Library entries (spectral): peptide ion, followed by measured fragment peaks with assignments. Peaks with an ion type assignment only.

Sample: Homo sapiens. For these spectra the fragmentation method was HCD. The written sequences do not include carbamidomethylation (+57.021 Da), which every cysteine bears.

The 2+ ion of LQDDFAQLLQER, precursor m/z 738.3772
120.081	21	immonium F
175.119	17	y1
216.099	3	QD-CO internal
225.124	10	b2-NH3
242.150	35	b2
244.092	8	QD internal
263.103	4	DF internal
304.160	8	y2
357.178	7	b3
378.128	5	DDF internal
432.219	26	y3
472.205	8	b4
545.306	28	y4
658.391	34	y5
672.828	9	y11-H2O++
786.452	41	y6
857.486	53	y7
1004.553	33	y8
1119.583	26	y9
1234.613	100	y10
Match probability: 99%

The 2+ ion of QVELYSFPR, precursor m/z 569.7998
120.082	3	immonium F
136.076	19	immonium Y
175.120	7	y1
200.140	29	a2
210.124	20	b2-H2O
211.109	9	b2-NH3
228.135	9	b2
243.133	4	EL internal
255.147	20	y2-NH3
272.172	17	y2
339.167	17	b3-H2O
340.150	25	b3-NH3
419.243	8	y3
452.253	15	b4-H2O
506.275	71	y4
560.797	45	precursor-H2O++
669.339	89	y5
782.420	39	y6
893.460	7	y7-H2O
911.462	100	y7
Match probability: 99%

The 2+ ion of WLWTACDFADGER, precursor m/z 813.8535
120.081	39	immonium F
159.092	73	immonium W
175.119	19	y1
260.139	8	WT-CO internal
272.176	100	a2
288.133	12	WT internal
300.171	49	b2
361.183	65	y3
476.209	14	y4
486.248	7	b3
547.247	14	y5
694.311	35	y6
809.341	21	y7
969.373	47	y8
1040.408	72	y9
1141.456	97	y10
1327.536	85	y11
1440.632	11	y12
Match probability: 99%